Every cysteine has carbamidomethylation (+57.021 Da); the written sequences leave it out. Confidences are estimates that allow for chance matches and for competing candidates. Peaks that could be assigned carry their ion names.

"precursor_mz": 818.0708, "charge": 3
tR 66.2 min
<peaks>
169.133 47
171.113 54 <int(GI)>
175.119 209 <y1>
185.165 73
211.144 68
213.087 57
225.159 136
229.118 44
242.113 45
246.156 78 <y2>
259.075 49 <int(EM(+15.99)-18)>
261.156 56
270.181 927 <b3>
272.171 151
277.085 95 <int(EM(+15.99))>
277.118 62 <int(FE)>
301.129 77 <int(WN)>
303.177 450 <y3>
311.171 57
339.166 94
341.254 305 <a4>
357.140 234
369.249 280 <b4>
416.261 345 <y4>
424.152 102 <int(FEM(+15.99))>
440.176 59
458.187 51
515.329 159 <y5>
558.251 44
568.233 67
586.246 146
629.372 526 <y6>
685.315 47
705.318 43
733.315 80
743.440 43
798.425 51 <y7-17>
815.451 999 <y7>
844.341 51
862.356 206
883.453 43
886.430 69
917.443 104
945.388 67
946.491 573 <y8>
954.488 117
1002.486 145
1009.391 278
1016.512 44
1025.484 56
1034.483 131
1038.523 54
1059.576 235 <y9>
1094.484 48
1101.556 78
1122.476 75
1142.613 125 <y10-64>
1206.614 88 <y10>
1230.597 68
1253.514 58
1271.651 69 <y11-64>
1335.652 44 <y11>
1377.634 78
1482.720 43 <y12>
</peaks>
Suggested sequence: VGIVP(+15.99)GSDTGAFEM(+15.99)LMWNVLGAR, probability 75%; VGIVPGSDTGAFEM(+15.99)LM(+15.99)WNVLGAR, probability 20%
The doubt is over which residue is modified.

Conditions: Proteins were proteolysed with trypsin. These are HCD spectra acquired on Q Exactive.